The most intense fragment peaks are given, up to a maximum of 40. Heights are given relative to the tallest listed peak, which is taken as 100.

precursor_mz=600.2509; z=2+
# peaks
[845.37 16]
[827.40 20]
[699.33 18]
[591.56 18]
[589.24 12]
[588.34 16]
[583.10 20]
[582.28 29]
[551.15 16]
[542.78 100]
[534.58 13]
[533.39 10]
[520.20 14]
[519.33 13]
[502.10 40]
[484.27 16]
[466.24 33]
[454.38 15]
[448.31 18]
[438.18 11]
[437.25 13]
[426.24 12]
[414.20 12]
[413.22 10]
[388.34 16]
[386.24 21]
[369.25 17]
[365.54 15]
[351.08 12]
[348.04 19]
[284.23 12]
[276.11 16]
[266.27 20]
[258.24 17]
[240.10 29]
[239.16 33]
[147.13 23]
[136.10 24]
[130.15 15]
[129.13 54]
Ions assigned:
| m/z | ion |
|---|---|
| 129.13 | y1-H2O |
| 147.13 | y1 |
| 239.16 | b2-H2O |
| 258.24 | y2-H2O |
| 276.11 | y2 |
| 369.25 | b3-NH3 |
| 386.24 | b3 |
| 519.33 | y5 |
| 588.34 | y6-H3PO4 |
| 591.56 | parent-H2O^2 |
| 845.37 | y8-H3PO4 |
Ranking:
* QKEQS[+79.9663]GGEEK 99%
Mods: phosphorylation on S5
Chemical formula: C44H75N14O23P
Monoisotopic mass: 1198.4867 Da
Protein match: Sodium channel protein type 1 subunit alpha (Scn1a, A2APX8)
Observed mass: 1198.487 Da
Order not shown by the fragments: Q1-E3, Q4-S5, G6-E8

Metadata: The sample comes from Mus musculus. The instrument used was Orbitrap Fusion Lumos. MS2 resolution: low (0.5 m/z tolerance).